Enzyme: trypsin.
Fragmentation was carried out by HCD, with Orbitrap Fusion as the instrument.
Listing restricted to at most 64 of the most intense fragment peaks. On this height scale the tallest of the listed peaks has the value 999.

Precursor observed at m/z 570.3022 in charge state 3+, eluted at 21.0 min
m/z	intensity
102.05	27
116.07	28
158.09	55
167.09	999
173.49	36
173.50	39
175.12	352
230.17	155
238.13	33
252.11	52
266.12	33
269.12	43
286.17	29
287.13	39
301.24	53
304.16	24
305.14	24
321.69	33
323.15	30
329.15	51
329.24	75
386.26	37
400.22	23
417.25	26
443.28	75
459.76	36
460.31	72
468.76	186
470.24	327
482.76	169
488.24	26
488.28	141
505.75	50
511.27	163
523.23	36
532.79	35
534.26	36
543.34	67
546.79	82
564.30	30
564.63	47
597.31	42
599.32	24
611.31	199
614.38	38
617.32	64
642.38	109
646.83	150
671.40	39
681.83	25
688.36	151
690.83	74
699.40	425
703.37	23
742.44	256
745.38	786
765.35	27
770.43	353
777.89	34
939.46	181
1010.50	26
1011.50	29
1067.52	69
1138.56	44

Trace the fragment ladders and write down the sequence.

The precursor is at m/z 570.3022, its charge is 3+, and its neutral mass is 1707.885 Da.

Series: y; read from: C-terminus; start: water plus a proton (19.018):
y1 175.12: +156.10 = R
y2 304.16: +129.04 = E
y3 417.25: +113.09 = L/I
y4 488.28: +71.03 = A
y5 617.32: +129.04 = E
y6 688.36: +71.04 = A
y7 745.38: +57.02 = G
y8 939.46: +194.08 = H(+57.02)
y9 1010.50: +71.04 = A
y10 1067.52: +57.02 = G
y11 1138.56: +71.04 = A
How far from the last y ion to MH+? 570.33 = residues not identified by this step

b series, read from the N-terminus, starting from a proton (1.007):
b1 329.24: +328.23 = V with the terminal +229.16
b2 386.26: +57.02 = G
b3 443.28: +57.02 = G
b5 642.38: +199.10 = a gap consistent with A + Q
b6 699.40: +57.02 = G
b7 770.43: +71.03 = A

b 443.28 plus y 1138.56 differs from the neutral mass plus two protons by 128.06 = Q

Record: peptide (tmt)-VGGQAGAH(cam)GAEALER, matched; mass 1707.886 Da, calculated. The mass differences alone cannot distinguish L from I.

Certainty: fairly high
Peaks accounted for:
mz,ion
102.05,imm E
158.09,y1-17
175.12,y1
230.17,tag ion
238.13,internal-AH(cam)-28
252.11,internal-H(cam)G
266.12,internal-AH(cam)
287.13,y2-17
301.24,a1
304.16,y2
323.15,internal-GAH(cam)
329.15,internal-GAEA
329.24,b1
386.26,b2
400.22,y3-17
417.25,y3
443.28,b3
470.24,y8^2+
482.76,b8^2+
488.28,y4
505.75,y9^2+
511.27,b9^2+
534.26,y10^2+
546.79,b10^2+
564.30,precursor-18^3+
564.63,precursor-17^3+
599.32,y5-18
611.31,b11^2+
614.38,a5
617.32,y5
642.38,b5
646.83,b12^2+
671.40,a6
681.83,y14-18^2+
688.36,y6
690.83,y14^2+
699.40,b6
703.37,b13^2+
742.44,a7
745.38,y7
770.43,b7
939.46,y8
1010.50,y9
1011.50,y9 isotope
1067.52,y10
1138.56,y11